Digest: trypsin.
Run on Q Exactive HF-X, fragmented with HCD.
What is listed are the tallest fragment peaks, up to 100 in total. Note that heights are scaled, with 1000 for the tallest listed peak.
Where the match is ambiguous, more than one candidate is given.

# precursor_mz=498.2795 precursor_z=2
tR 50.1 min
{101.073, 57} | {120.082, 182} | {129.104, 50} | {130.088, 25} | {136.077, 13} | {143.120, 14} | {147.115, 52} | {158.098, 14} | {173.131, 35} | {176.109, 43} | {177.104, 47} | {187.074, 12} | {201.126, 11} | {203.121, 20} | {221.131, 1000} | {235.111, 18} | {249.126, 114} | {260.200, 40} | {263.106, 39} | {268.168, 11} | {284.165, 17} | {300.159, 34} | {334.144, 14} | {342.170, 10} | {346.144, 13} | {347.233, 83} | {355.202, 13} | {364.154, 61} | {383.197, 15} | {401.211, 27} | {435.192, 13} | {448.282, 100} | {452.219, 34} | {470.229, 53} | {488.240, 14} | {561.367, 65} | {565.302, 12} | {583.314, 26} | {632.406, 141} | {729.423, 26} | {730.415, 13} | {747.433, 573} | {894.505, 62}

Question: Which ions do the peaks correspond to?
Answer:
m/z 147.115: y1
m/z 260.200: y2
m/z 347.233: y3
m/z 448.282: y4
m/z 561.367: y5
m/z 632.406: y6
m/z 747.433: y7
m/z 894.505: y8
m/z 249.126: b2
m/z 364.154: b3
m/z 435.192: b4
m/z 129.104: y1-18
m/z 130.088: y1-17
m/z 729.423: y7-18
m/z 346.144: b3-18
m/z 221.131: a2
m/z 173.131: internal SL-28
m/z 187.074: internal DA
m/z 201.126: internal SL
m/z 235.111: internal FD-28
m/z 263.106: internal FD
m/z 300.159: internal DAL
m/z 334.144: internal FDA
m/z 401.211: internal DALT
m/z 120.082: imm(F)

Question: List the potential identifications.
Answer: TFDALTSLK
Match probability: 0.99

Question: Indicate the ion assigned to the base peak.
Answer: The peak at m/z 221.131 is a2: the first 2 residues (TF), charge 1+, minus CO.

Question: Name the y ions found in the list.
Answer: y1, y2, y3, y4, y5, y6, y7 and y8.

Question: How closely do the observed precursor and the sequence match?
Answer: theoretical_mz=498.2740; error=+11.0 ppm.

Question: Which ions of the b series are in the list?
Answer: b2, b3 and b4.